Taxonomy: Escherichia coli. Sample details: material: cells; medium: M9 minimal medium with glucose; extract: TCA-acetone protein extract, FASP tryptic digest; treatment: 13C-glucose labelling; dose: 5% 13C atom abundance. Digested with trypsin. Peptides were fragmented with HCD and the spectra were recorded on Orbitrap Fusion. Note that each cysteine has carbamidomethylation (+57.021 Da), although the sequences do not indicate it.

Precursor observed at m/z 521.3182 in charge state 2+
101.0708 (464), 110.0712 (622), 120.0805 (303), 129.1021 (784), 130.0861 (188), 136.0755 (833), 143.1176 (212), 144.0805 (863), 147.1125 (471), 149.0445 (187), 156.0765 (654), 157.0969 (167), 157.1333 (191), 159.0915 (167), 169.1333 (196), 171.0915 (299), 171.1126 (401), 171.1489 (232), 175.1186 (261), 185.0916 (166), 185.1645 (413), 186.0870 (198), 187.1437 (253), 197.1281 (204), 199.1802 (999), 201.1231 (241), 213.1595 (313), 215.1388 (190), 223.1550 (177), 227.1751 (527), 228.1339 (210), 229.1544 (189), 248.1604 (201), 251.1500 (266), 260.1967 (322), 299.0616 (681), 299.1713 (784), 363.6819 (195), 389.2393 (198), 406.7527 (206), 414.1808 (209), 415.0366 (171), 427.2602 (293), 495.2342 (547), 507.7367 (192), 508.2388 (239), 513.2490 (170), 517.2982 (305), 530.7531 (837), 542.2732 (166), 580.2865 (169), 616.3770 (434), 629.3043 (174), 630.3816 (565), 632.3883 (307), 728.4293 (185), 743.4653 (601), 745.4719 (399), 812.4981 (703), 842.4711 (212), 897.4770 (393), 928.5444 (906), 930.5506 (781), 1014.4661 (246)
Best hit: IGQLLQELK
Est. probability: 99%
PTMs: none | Chemical formula: C47H84N12O14 | Precursor mass error: -1.1 ppm | Share of listed intensity explained: 27% | Backbone bonds with an ion: 8 of 8 | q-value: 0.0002 | From protein: Deoxyribose operon repressor (deoR, P0ACK7) | Residues: 9-17 | Taxon: Escherichia coli | Neutral mass: 1040.622 Da
Fragment matches:
101.0708 464 imm(Q)
110.0712 622 ?
120.0805 303 ?
129.1021 784 y1-H2O
130.0861 188 y1-NH3
136.0755 833 ?
143.1176 212 a2
144.0805 863 ?
147.1125 471 y1
149.0445 187 ?
156.0765 654 ?
157.0969 167 ?
157.1333 191 ?
159.0915 167 ?
169.1333 196 ?
171.0915 299 ?
171.1126 401 b2
171.1489 232 ?
175.1186 261 ?
185.0916 166 ?
185.1645 413 ?
186.0870 198 ?
187.1437 253 ?
197.1281 204 ?
199.1802 999 ?
201.1231 241 ?
213.1595 313 ?
215.1388 190 ?
223.1550 177 ?
227.1751 527 ?
228.1339 210 ?
229.1544 189 ?
248.1604 201 ?
251.1500 266 ?
260.1967 322 y2
299.0616 681 ?
299.1713 784 b3
363.6819 195 ?
389.2393 198 y3
406.7527 206 ?
414.1808 209 ?
415.0366 171 ?
427.2602 293 y7-H2O(2+)
495.2342 547 ?
507.7367 192 ?
508.2388 239 ?
513.2490 170 ?
517.2982 305 y4
530.7531 837 ?
542.2732 166 ?
580.2865 169 ?
616.3770 434 ?
629.3043 174 ?
630.3816 565 y5
632.3883 307 ?
728.4293 185 ?
743.4653 601 y6
745.4719 399 ?
812.4981 703 ?
842.4711 212 ?
897.4770 393 ?
928.5444 906 y8
930.5506 781 ?
1014.4661 246 ?